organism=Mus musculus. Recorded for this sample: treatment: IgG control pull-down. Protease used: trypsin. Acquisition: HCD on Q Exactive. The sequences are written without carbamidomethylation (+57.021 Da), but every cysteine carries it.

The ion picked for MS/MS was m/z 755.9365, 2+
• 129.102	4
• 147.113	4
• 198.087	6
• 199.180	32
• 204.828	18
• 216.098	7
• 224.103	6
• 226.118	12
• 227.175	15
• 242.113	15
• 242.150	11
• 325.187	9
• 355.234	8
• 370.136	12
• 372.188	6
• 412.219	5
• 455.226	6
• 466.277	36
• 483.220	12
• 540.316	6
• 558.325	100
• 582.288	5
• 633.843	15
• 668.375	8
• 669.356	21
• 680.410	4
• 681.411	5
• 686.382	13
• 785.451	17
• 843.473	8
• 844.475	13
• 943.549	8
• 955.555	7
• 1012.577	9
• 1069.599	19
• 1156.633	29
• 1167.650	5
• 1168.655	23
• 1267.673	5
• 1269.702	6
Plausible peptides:
  LLQSGGGLVQPGGSLK (0.99)
Molecular formula: C66H115N19O21 | Explained intensity: 66% | Bonds covered: 9 of 15 | Precursor neutral mass: 1509.858 Da | Order taken from the database: G7-L8, P11-L15
Assignments: 129.102 is y1-H2O; 147.113 is y1; 198.087 is int QS-H2O; 199.180 is a2; 216.098 is int QS; 226.118 is int QP; 227.175 is b2; 242.150 is int LQ; 325.187 is int VQP; 355.234 is b3; 412.219 is int PGGSL; 540.316 is y6-H2O; 558.325 is y6; 633.843 is y14-H2O 2+; 668.375 is y7-H2O; 669.356 is y7-NH3; 686.382 is y7; 785.451 is y8; 955.555 is y10; 1012.577 is y11; 1069.599 is y12; 1156.633 is y13; 1267.673 is y14-NH3